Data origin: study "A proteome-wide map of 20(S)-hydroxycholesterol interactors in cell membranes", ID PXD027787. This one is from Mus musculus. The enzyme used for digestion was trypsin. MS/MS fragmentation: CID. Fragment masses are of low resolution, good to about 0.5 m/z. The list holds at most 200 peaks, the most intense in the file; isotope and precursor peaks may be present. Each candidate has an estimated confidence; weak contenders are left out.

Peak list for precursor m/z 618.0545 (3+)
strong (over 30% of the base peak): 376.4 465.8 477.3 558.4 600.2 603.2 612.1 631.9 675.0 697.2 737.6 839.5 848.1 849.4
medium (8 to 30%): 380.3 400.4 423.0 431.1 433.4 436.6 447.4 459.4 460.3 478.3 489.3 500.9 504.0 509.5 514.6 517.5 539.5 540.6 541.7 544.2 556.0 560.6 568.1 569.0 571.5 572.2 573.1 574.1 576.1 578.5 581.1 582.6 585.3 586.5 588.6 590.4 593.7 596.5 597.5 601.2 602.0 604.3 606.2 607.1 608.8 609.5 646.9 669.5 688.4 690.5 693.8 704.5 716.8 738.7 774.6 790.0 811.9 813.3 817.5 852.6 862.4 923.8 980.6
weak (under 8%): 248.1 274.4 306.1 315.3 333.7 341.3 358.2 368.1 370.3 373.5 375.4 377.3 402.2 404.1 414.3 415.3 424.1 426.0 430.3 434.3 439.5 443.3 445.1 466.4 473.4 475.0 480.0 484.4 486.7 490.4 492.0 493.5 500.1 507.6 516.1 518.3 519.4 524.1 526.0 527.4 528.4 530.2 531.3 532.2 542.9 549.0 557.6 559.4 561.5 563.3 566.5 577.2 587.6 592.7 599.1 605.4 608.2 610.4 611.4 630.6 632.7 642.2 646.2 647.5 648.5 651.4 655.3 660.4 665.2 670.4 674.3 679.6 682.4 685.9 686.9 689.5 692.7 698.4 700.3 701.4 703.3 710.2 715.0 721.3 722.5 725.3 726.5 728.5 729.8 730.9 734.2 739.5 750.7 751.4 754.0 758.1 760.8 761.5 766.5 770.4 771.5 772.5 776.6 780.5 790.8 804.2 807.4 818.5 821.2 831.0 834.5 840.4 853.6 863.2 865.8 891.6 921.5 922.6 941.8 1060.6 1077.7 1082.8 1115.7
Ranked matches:
1) [+229.1629]-K[+229.1629]ATIGADFLTK[+229.1629], very high, 99%
Modifications: a TMT 6/10/11-plex tag on the N-terminus, a TMT 6/10/11-plex tag on K1 and a TMT 6/10/11-plex tag on K11
Calculated mass: 1851.1438 Da
Error: -1.2 ppm
Explained intensity: 23%
Bond coverage: 8 of 10
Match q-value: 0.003
Measured neutral mass: 1851.142 Da
Cleavage: one end was not made by the enzyme
Fragment assignments: 376.4 [y1] | 477.3 [y2] | 590.4 [y3] | 737.6 [y4] | 852.6 [y5] | 923.8 [y6] | 980.6 [y7] | 380.3 [b3 2+] | 465.8 [b5 2+] | 500.9 [b6 2+] | 1115.7 [b7] | 558.4 [b7 2+] | 631.9 [b8 2+] | 688.4 [b9 2+] | 459.4 [y2-H2O] | 612.1 [parent-H2O 3+] | 377.3 [y1 iso1] | 460.3 [y2-H2O iso1] | 478.3 [y2 iso1] | 853.6 [y5 iso1]